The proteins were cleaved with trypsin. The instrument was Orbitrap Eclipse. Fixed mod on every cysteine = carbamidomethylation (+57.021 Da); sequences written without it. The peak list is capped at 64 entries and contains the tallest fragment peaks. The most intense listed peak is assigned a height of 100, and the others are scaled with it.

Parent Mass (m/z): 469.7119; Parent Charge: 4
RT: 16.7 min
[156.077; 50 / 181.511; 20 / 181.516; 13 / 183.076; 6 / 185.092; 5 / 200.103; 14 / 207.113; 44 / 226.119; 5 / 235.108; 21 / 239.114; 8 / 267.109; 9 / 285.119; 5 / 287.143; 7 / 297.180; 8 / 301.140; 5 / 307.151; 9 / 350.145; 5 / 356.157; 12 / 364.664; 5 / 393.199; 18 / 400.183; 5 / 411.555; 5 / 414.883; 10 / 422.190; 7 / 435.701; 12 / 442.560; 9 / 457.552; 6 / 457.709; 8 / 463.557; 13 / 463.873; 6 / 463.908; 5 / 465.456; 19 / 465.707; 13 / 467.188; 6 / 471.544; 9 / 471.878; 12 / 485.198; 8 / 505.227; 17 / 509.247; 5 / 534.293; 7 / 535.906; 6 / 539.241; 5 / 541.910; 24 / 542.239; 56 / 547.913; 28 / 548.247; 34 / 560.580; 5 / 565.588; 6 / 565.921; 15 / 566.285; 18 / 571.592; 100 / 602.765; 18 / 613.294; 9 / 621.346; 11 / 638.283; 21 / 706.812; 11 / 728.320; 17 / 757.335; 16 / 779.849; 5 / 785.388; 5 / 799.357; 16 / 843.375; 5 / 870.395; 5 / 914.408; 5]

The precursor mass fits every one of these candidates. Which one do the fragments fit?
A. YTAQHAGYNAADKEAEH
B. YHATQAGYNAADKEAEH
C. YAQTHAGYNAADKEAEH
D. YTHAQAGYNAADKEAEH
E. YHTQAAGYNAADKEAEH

(C)

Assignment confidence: secure, 98%
Ions assigned:
156.077	y1
285.119	y2
356.157	y3
485.198	y4
613.294	y5
307.151	y5^2+
728.320	y6
364.664	y6^2+
799.357	y7
400.183	y7^2+
870.395	y8
435.701	y8^2+
602.765	y11^2+
638.283	y12^2+
706.812	y13^2+
471.544	y13^3+
757.335	y14^2+
505.227	y14^3+
547.913	y15^3+
571.592	y16^3+
235.108	b2
301.140	b5^2+
539.241	b10^2+
267.109	y2-18
467.188	y4-18
207.113	a2
465.456	prec-17^4+
200.103	int. AQ
239.114	int. TH
465.707	prec-17^4+ 13C
471.878	y13^3+ 13C
548.247	y15^3+ 13C